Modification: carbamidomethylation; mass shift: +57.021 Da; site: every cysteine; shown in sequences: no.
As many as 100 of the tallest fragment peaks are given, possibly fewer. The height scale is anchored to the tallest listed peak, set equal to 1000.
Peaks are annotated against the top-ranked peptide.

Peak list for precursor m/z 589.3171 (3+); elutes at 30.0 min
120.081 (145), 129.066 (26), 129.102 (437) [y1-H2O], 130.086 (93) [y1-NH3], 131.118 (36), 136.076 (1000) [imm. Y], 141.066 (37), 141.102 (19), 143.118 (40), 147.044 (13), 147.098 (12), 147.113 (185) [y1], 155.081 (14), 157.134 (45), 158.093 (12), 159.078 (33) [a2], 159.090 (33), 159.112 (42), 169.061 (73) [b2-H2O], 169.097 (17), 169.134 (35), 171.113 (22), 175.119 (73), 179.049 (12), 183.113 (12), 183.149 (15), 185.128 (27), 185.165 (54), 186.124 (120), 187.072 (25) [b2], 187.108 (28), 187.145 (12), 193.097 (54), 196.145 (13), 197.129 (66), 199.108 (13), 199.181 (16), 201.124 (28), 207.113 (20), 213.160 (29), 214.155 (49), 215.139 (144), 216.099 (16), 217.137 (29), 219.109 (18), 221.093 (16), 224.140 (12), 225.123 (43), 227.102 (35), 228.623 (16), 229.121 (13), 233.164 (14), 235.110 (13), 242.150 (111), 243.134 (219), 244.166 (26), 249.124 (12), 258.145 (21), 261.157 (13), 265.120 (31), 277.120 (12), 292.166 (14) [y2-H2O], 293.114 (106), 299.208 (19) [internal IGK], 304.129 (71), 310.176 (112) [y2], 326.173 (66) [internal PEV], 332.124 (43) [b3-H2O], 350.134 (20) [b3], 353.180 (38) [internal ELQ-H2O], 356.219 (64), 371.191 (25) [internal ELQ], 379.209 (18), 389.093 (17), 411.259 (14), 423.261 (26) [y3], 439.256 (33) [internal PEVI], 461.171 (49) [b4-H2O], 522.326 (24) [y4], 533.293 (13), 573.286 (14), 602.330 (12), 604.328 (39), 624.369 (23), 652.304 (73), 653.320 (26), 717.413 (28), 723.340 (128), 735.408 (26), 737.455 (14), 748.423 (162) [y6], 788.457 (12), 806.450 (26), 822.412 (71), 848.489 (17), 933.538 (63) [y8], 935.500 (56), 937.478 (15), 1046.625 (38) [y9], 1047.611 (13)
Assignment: EGYELQIGKPEVIYK, 99%
PTMs: none
Elemental formula: C82H128N18O25
Calculated mass: 1764.9298 Da
Precursor error: -0.2 ppm
Bond coverage: 9 of 14
Measured neutral mass: 1764.929 Da

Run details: The protein sample was treated with trypsin for digestion. Peptides were fragmented with HCD and the spectra were recorded on Q Exactive HF.